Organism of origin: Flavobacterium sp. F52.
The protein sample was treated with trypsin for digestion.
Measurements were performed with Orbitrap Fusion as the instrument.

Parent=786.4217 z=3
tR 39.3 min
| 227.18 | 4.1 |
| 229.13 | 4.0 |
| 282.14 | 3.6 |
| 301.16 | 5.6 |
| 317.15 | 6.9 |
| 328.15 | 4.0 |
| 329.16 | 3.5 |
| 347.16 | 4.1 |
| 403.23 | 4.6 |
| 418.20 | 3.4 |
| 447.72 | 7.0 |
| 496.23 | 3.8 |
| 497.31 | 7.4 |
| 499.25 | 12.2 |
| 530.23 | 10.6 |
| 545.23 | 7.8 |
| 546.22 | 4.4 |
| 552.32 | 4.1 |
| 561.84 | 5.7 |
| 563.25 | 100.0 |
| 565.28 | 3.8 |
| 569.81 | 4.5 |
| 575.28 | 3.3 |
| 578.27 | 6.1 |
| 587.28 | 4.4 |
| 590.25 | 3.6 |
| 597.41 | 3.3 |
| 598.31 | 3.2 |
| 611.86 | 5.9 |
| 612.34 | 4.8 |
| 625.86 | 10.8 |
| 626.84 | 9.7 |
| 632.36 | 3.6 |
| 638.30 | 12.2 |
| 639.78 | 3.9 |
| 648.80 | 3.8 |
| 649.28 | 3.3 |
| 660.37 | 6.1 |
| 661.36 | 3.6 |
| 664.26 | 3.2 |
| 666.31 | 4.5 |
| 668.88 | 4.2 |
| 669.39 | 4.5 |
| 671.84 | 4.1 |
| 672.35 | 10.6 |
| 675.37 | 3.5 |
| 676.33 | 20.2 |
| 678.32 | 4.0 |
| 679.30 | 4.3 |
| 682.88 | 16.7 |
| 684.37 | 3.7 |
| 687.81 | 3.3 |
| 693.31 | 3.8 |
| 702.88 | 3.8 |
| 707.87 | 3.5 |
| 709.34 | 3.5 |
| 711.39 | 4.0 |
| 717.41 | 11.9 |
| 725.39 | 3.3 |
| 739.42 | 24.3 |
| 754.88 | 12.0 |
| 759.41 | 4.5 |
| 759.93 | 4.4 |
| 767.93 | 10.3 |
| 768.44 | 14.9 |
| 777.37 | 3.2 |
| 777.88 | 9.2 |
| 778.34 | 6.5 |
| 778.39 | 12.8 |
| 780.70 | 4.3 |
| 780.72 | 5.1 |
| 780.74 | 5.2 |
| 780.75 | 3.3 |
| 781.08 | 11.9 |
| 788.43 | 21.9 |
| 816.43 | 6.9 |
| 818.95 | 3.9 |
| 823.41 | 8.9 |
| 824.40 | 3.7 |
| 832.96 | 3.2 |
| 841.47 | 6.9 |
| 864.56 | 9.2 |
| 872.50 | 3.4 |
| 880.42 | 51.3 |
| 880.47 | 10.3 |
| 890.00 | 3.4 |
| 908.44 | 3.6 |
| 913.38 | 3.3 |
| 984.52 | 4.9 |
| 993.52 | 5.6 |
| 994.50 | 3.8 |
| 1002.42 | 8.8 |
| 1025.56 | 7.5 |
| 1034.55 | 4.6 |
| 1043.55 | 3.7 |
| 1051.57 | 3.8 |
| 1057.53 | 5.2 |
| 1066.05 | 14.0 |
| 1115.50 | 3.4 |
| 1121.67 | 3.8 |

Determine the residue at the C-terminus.
Lysine, K.

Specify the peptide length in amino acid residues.
The peptide is 22 residues long.

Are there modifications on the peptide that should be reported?
Yes, this peptide carries oxidation on M21.

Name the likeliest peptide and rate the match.
IILTRPAVEAGENLGFLPGDM(ox)K
Estimated confidence: 98%

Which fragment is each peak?
- y5, 563.25
- y8, 880.42
- b14++, 739.42
- y6, 676.33
- b13++, 682.88
- b15++ isotope, 768.44
- y20++, 1066.05
- y12-H2O++, 638.30
- y5-CH4SO, 499.25
- b12++, 625.86
- b15++, 767.93
- b8, 864.56
- y7, 823.41
- y5-H2O, 545.23
- b9++, 497.31
- y8-CH4SO, 816.43
- b16++, 841.47
- y9, 993.52
- y20-NH3++, 1057.53
- y6-CH4SO, 612.34
- b15-NH3++, 759.41
- y5-NH3, 546.22
- b11-H2O++, 552.32
- b2, 227.18
- b11, 1121.67
- y10-CH4SO, 1043.55
- precursor-NH3+++, 780.75
- b5, 597.41
- b16-NH3++, 832.96